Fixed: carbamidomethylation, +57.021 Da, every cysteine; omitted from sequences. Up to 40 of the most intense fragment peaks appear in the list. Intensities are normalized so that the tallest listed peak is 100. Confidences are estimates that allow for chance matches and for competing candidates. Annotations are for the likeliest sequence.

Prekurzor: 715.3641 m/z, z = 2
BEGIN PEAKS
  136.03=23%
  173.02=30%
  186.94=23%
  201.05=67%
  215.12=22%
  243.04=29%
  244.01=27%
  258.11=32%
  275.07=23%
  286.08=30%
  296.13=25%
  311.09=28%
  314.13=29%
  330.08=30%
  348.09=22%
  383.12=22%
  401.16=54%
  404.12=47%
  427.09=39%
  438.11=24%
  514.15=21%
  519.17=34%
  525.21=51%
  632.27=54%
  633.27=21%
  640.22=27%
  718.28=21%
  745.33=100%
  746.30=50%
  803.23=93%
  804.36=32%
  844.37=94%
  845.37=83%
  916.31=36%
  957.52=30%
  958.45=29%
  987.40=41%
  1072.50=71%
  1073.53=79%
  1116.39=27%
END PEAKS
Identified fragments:
m/z 275.07: y2
m/z 438.11: y3
m/z 525.21: y4
m/z 640.22: y5
m/z 803.23: y6
m/z 916.31: y7
m/z 987.40: y8
m/z 1116.39: y9
m/z 201.05: b2
m/z 314.13: b3
m/z 514.15: b5
m/z 258.11: y2-NH3
m/z 296.13: b3-H2O
m/z 173.02: a2
m/z 286.08: a3
m/z 136.03: immonium Y
m/z 804.36: y6 isotope
Suggested sequence: ISLEAIYDSYQK
Conf.: secure, 99%
Could also be: nothing close
Molecular formula: C65H100N14O22
Calculated mass: 1428.7137 Da
Precursor mass error: -0.0 ppm
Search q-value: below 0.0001
Protein: Aminotransferase, class V (Tery_0185, Q119Z8)
Taxon: Trichodesmium erythraeum
Precursor neutral mass: 1428.714 Da
Stretches of unproven order: I1-S2, Q11-K12

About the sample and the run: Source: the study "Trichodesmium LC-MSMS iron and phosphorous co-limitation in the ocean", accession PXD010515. Sample: Trichodesmium erythraeum IMS101. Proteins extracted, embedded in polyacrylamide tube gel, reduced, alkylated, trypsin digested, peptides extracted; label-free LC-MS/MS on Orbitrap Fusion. Experimental condition: strain: IMS101. Enzyme used for proteolysis: trypsin. Source instrument: Orbitrap Fusion. Fragments were measured at unit resolution, so match them within 0.5 m/z.